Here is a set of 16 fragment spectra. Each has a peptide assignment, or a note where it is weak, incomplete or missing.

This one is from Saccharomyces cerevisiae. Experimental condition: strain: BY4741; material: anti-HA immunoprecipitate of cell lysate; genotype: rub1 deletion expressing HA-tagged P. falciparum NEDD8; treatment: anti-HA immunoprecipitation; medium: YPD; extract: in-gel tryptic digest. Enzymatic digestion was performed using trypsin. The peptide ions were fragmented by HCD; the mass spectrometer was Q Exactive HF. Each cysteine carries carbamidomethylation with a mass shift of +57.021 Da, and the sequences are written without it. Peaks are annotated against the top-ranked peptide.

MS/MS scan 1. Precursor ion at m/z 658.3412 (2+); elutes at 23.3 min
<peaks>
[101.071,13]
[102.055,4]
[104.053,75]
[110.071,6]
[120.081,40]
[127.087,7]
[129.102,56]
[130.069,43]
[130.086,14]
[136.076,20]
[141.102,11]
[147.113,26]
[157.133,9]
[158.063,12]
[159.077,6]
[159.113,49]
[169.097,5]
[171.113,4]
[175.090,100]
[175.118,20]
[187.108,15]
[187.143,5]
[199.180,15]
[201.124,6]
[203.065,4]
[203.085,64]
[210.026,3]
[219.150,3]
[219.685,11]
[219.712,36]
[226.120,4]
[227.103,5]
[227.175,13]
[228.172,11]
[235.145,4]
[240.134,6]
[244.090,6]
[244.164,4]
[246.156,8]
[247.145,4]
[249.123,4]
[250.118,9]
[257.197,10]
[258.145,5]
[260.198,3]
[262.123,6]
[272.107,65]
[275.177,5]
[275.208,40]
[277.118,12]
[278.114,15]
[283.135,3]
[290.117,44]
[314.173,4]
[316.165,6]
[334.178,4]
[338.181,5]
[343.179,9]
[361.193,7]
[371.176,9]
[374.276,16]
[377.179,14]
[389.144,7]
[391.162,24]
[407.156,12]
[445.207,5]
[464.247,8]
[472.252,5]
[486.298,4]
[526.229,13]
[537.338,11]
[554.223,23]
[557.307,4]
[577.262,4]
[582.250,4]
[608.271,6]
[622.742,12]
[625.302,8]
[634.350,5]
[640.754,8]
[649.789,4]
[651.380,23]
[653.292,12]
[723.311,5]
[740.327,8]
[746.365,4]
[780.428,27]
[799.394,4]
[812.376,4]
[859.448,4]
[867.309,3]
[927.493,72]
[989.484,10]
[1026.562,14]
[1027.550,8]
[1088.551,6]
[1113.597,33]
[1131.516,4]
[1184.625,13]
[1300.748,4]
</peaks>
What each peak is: 147.113 (y1), 275.208 (y2), 374.276 (y3), 537.338 (y4), 651.380 (y5), 780.428 (y6), 927.493 (y7), 464.247 (y7++), 1026.562 (y8), 1113.597 (y9), 557.307 (y9++), 1184.625 (y10), 203.085 (b2), 290.117 (b3), 129.102 (y1-H2O), 130.086 (y1-NH3), 257.197 (y2-H2O), 634.350 (y5-NH3), 272.107 (b3-H2O), 371.176 (b4-H2O), 175.090 (a2), 262.123 (a3), 159.077 (internal AS), 159.113 (internal SV-CO), 169.097 (internal SV-H2O), 187.108 (internal SV), 219.150 (internal VF-CO), 228.172 (internal VK), 240.134 (internal ASV-H2O), 247.145 (internal VF), 249.123 (internal FE-CO), 250.118 (internal NY-CO), 258.145 (internal ASV), 277.118 (internal FE), 278.114 (internal NY), 316.165 (internal SVF-H2O), 334.178 (internal SVF), 377.179 (internal NYV), 389.144 (internal ENY-H2O), 391.162 (internal FEN), 407.156 (internal ENY), 554.223 (internal FENY), 102.055 (Imm-E), 104.053 (Imm-M), 120.081 (Imm-F), 136.076 (Imm-Y)
Best candidate: MASVFENYVKK (99%)
Matched intensity: 70% | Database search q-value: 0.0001 | Precursor neutral mass: 1314.668 Da

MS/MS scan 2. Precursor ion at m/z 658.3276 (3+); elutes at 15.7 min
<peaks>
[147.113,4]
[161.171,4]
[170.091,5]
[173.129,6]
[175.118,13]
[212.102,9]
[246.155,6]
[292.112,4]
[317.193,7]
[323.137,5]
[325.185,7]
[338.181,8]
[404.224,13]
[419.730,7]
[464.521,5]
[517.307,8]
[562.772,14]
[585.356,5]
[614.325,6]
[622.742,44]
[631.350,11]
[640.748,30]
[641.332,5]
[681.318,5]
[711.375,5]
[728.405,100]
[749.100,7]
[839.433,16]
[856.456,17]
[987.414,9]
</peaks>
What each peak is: 175.118 (y1), 246.155 (y2), 317.193 (y3), 404.224 (y4), 517.307 (y5), 631.350 (y6), 728.405 (y7), 856.456 (y8), 614.325 (y6-NH3), 711.375 (y7-NH3), 839.433 (y8-NH3), 419.730 (y8-H2O++), 212.102 (internal PN), 325.185 (internal PNL)
Best candidate: QKENENSSSIQPNLSAAR (90%)
Matched intensity: 58% | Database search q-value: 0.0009 | Precursor neutral mass: 1971.961 Da

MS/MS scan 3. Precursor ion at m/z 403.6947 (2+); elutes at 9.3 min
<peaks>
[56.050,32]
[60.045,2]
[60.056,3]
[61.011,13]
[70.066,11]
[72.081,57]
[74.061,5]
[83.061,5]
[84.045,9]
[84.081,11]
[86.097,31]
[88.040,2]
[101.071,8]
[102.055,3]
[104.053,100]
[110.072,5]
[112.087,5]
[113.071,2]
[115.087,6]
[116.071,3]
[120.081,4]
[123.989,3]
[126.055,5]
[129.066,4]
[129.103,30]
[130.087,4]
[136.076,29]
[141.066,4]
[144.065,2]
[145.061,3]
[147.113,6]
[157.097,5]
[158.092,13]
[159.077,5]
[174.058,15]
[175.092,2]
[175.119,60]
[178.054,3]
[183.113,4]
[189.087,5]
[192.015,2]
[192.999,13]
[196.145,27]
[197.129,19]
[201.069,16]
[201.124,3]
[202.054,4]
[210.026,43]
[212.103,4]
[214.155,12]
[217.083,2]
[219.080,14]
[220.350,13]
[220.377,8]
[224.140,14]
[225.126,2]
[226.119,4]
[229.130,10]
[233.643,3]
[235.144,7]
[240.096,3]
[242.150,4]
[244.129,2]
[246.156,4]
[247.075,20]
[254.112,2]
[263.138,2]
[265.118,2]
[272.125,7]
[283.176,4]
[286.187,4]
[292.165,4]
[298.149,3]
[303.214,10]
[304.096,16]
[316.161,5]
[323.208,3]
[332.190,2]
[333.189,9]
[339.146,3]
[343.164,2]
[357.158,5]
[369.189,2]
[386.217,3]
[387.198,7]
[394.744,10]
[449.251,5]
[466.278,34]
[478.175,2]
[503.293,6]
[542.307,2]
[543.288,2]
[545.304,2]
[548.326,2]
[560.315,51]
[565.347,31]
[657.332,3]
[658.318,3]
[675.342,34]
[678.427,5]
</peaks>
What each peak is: 175.119 (y1), 246.156 (y2), 333.189 (y3), 503.293 (y5), 560.315 (y6), 675.342 (y7), 247.075 (b2), 304.096 (b3), 158.092 (y1-NH3), 229.130 (y2-NH3), 316.161 (y3-NH3), 386.217 (y4-H2O), 387.198 (y4-NH3), 542.307 (y6-H2O), 543.288 (y6-NH3), 657.332 (y7-H2O), 658.318 (y7-NH3), 219.080 (a2), 272.125 (internal DGV), 343.164 (internal DGVA), 60.045 (Imm-S), 72.081 (Imm-V), 88.040 (Imm-D), 104.053 (Imm-M), 112.087 (Imm-R-NH3)
Best candidate: MDGVASAR (99%)
Matched intensity: 41% | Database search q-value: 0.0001 | Precursor neutral mass: 805.375 Da

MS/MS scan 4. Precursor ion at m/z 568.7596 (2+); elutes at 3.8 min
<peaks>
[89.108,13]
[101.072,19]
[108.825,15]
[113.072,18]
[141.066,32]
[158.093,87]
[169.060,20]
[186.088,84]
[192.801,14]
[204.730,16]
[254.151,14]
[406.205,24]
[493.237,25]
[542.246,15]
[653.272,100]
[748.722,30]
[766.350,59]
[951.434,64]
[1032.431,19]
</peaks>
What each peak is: 406.205 (y4), 493.237 (y5), 653.272 (y6), 766.350 (y7), 951.434 (y9), 186.088 (b2), 169.060 (b2-NH3), 158.093 (a2), 101.072 (Imm-Q)
Best candidate: NAGQICSSGSR (99%)
Matched intensity: 72% | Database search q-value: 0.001 | Precursor neutral mass: 1135.505 Da

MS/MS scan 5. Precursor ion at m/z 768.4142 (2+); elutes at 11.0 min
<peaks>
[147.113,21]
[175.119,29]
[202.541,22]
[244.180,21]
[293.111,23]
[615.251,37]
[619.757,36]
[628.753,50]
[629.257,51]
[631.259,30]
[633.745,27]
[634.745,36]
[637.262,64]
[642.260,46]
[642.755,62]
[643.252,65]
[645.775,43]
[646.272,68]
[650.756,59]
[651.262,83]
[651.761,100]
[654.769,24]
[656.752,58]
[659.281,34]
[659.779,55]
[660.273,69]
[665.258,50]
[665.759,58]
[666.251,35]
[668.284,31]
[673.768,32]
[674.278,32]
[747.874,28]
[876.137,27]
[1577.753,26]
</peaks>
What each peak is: no ion series assigned
Best candidate: no reliable match
Precursor neutral mass: 1534.814 Da

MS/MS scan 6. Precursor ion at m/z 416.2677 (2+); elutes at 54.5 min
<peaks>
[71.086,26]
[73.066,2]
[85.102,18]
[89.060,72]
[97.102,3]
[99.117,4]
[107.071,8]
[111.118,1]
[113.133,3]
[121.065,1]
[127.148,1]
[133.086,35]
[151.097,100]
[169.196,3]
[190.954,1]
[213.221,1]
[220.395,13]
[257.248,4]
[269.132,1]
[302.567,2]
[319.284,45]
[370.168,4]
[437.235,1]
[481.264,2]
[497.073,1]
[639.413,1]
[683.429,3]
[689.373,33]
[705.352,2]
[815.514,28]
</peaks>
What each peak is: no ion series assigned
Best candidate: not identified
Precursor neutral mass: 830.521 Da

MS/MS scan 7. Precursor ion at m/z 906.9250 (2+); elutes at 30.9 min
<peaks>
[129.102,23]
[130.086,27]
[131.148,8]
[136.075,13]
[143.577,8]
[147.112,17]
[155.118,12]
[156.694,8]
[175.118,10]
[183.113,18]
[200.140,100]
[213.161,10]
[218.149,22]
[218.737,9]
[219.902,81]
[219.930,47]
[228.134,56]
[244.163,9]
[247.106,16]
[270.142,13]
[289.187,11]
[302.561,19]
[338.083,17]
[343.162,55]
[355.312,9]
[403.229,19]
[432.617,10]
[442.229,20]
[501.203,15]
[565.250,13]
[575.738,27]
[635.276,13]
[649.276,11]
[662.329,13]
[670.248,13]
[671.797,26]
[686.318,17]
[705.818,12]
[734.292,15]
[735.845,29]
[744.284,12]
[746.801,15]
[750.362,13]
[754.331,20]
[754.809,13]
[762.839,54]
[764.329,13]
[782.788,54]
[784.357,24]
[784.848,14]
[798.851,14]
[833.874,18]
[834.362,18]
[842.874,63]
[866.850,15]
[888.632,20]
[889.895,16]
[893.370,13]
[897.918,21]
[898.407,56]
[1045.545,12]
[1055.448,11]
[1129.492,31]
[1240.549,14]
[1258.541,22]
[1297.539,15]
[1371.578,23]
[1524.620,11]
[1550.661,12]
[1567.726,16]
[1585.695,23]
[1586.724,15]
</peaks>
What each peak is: no ion series assigned
Best candidate: none found
Precursor neutral mass: 1811.835 Da

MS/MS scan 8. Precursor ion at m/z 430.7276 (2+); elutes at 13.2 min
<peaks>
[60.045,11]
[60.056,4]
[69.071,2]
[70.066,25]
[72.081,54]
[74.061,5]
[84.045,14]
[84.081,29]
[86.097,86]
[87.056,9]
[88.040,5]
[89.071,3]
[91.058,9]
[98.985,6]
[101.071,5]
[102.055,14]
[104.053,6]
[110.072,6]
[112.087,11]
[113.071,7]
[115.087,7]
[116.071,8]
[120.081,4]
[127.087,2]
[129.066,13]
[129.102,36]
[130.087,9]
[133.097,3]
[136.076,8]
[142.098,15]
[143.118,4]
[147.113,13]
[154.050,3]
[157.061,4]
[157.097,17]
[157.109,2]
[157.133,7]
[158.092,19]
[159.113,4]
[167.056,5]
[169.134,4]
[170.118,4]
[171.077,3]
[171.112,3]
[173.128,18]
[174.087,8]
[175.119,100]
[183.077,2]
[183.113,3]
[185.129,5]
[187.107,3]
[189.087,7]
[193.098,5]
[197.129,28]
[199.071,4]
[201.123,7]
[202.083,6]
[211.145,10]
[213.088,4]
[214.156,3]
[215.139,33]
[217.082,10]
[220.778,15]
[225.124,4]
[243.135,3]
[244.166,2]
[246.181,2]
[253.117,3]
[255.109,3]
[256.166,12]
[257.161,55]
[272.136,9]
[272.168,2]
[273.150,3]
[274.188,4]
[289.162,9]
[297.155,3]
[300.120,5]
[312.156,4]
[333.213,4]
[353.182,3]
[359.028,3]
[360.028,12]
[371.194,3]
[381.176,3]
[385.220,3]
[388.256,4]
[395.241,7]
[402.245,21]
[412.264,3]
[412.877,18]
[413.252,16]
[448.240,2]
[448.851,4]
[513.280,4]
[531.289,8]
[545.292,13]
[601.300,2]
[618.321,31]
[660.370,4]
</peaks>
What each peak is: no ion series assigned
Best candidate: unassigned
Precursor neutral mass: 859.441 Da

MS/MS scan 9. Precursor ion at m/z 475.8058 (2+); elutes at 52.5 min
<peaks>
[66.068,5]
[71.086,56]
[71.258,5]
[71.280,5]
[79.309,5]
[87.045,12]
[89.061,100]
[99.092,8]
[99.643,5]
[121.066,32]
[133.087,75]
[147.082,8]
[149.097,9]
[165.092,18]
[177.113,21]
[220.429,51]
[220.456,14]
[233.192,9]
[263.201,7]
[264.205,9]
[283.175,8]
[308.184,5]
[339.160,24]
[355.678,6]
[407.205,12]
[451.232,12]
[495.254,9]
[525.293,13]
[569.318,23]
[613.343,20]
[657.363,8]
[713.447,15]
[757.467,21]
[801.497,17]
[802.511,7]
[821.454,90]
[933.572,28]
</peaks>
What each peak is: no ion series assigned
Best candidate: unidentified
Precursor neutral mass: 949.597 Da

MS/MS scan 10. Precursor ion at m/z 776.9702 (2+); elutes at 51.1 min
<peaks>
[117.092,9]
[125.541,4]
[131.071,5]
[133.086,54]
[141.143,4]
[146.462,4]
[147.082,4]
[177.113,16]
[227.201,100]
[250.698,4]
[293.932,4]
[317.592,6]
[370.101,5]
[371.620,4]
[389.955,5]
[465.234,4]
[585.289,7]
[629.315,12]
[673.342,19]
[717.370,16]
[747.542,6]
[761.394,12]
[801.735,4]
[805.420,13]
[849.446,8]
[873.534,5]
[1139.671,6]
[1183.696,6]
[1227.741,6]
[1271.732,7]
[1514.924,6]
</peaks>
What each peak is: no ion series assigned
Best candidate: unidentified
Precursor neutral mass: 1551.926 Da

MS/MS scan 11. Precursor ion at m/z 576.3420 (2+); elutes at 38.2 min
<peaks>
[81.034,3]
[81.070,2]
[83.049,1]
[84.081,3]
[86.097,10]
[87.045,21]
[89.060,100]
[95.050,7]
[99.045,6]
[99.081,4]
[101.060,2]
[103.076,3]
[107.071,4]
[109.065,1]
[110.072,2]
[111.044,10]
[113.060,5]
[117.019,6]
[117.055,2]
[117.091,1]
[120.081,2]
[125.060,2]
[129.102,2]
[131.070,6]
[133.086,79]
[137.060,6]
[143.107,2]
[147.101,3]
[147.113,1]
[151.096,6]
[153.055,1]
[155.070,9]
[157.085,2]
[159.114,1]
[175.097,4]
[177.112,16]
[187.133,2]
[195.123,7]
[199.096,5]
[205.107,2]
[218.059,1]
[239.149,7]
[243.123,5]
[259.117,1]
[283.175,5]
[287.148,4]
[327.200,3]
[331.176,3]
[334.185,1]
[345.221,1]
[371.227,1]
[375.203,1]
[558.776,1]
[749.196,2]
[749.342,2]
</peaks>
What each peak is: no ion series assigned
Best candidate: unknown
Precursor neutral mass: 1150.669 Da

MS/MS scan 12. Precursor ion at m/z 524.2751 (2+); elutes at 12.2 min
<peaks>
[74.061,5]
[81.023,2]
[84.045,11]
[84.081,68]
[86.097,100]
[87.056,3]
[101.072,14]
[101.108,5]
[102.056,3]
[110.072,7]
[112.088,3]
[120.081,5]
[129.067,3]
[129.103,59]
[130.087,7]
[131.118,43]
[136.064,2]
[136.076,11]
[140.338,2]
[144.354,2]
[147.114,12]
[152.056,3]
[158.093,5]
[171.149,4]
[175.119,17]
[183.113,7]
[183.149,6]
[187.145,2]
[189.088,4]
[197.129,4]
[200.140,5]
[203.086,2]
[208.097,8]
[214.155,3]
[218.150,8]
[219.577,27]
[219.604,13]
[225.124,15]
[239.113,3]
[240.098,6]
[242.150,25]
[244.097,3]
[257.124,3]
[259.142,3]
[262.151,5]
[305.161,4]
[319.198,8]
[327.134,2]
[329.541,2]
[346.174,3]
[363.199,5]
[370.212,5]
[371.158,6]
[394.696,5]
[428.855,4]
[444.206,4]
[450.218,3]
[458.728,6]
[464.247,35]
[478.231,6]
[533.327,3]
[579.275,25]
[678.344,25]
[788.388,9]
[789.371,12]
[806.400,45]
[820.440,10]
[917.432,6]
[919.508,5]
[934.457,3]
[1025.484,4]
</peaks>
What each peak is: 147.114 (y1), 464.247 (y4), 678.344 (y6), 806.400 (y7), 934.457 (y8), 242.150 (b2), 370.212 (b3), 129.103 (y1-H2O), 130.087 (y1-NH3), 788.388 (y7-H2O), 789.371 (y7-NH3), 394.696 (y7-H2O++), 917.432 (y8-NH3), 458.728 (y8-H2O++), 225.124 (b2-NH3), 214.155 (a2), 84.045 (Imm-Q-NH3), 84.081 (Imm-K-NH3), 86.097 (Imm-L/I), 101.108 (Imm-K)
Best candidate: LQQDVM(+15.99)AVK (55%) / other (45%)
Precursor neutral mass: 1046.536 Da

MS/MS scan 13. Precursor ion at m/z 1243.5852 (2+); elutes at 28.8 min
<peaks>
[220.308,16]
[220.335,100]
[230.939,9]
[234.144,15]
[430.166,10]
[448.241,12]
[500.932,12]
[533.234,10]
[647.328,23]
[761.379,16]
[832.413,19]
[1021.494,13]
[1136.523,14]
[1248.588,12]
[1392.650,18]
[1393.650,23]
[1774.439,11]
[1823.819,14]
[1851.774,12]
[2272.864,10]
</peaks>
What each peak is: no ion series assigned
Best candidate: unassigned
Precursor neutral mass: 2485.156 Da

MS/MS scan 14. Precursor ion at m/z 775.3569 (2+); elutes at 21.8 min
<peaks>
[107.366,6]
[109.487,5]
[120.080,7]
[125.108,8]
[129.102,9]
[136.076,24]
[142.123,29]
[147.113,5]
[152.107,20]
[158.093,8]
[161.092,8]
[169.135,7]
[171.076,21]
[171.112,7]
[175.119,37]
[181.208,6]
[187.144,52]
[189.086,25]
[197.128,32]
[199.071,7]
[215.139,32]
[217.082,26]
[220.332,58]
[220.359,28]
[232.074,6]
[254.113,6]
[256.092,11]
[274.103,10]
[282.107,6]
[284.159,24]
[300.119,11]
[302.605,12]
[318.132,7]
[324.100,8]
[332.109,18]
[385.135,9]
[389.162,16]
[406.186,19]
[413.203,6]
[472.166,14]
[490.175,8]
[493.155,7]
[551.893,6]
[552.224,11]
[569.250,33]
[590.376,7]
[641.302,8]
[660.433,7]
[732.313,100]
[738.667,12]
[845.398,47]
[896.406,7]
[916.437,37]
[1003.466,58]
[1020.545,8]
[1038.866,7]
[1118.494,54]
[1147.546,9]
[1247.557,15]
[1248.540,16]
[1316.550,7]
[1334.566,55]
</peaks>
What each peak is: no ion series assigned
Best candidate: not identified
Precursor neutral mass: 1548.699 Da

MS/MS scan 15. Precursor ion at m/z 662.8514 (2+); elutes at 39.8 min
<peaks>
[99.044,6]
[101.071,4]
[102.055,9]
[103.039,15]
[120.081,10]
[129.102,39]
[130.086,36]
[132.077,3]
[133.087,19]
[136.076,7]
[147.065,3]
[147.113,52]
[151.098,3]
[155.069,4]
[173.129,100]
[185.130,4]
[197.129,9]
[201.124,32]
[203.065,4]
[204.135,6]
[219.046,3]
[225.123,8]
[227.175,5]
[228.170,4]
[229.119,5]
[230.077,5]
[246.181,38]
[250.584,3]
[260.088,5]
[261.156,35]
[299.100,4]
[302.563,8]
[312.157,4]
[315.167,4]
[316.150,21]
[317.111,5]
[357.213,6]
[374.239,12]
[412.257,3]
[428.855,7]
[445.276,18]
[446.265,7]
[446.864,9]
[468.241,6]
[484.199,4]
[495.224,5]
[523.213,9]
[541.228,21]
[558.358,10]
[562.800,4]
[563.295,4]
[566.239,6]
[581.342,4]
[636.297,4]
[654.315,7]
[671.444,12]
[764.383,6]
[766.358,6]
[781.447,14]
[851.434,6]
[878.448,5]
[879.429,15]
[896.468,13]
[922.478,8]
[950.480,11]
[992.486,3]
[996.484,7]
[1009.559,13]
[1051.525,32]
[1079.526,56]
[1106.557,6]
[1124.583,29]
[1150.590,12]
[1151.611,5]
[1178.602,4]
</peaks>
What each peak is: no ion series assigned
Best candidate: none found
Precursor neutral mass: 1323.688 Da

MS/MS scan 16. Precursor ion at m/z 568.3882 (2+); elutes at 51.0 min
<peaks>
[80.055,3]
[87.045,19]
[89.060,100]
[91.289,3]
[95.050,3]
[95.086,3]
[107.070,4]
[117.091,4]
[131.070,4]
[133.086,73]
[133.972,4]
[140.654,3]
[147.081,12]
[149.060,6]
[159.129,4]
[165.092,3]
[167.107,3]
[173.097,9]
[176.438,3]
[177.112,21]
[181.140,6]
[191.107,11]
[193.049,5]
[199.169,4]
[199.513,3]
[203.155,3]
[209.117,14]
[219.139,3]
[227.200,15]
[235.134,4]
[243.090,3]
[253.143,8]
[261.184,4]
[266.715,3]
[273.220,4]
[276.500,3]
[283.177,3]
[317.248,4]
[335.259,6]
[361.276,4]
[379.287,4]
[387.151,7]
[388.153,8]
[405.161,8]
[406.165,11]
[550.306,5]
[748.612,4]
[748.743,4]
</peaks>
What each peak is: no ion series assigned
Best candidate: none found
Precursor neutral mass: 1134.762 Da